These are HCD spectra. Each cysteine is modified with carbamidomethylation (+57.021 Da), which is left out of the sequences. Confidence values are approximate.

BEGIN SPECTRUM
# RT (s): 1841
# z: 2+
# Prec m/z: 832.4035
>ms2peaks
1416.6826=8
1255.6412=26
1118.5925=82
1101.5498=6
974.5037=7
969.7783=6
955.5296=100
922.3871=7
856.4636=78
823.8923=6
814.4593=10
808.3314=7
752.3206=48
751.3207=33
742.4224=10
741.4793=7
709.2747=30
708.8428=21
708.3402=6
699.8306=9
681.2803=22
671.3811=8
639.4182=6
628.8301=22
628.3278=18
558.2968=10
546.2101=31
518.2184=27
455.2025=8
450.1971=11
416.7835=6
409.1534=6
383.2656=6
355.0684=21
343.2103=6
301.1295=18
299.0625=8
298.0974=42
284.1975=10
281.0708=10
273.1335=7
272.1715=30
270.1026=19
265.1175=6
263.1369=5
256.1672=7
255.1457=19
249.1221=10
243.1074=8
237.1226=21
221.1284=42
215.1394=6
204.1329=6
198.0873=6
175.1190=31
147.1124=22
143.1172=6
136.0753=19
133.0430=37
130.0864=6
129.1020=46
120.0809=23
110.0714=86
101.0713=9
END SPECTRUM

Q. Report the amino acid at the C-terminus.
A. Arginine (R).

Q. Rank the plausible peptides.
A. TFCHYVNAINTAPR, 99%

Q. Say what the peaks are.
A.
y1+ +R: 175.1190
y2+ +P: 272.1715
y3+ +A: 343.2103
y5+ +NT: 558.2968
y6+ +I: 671.3811
y7+ +A: 742.4224
y8+ +N: 856.4636
y9+ +V: 955.5296
y10+ +Y: 1118.5925
y11+ +H: 1255.6412
y11++: 628.3278
y12++ +C: 708.3402
b2+ +TF: 249.1221
b3+ +C: 409.1534
b4+ +H: 546.2101
b5+ +Y: 709.2747
b6+ +V: 808.3314
b7+ +N: 922.3871
y2-NH3+: 255.1457
y10-NH3+: 1101.5498
y12-NH3++: 699.8306
a2+: 221.1284
a4+: 518.2184
a5+: 681.2803
p-NH3++: 823.8923
YV internal: 263.1369
CH-CO internal: 270.1026
HY-CO internal: 273.1335
CH internal: 298.0974
HY internal: 301.1295
Imm-H: 110.0714
Imm-F: 120.0809
Imm-C(cam): 133.0430
Imm-Y: 136.0753
y11++ 13C: 628.8301

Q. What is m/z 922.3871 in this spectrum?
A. Ion b7+ is the peak at m/z 922.3871: the first 7 residues (TFCHYVN), charge 1+.

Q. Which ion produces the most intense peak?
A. Assignment for m/z 955.5296: y9+, i.e. the last 9 residues (VNAINTAPR), charge 1+.

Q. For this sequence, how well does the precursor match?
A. Calculated m/z: 832.4041; error: -0.7 ppm.

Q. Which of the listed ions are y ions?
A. y1, y2, y3, y5, y6, y7, y8, y9, y10, y11 and y12.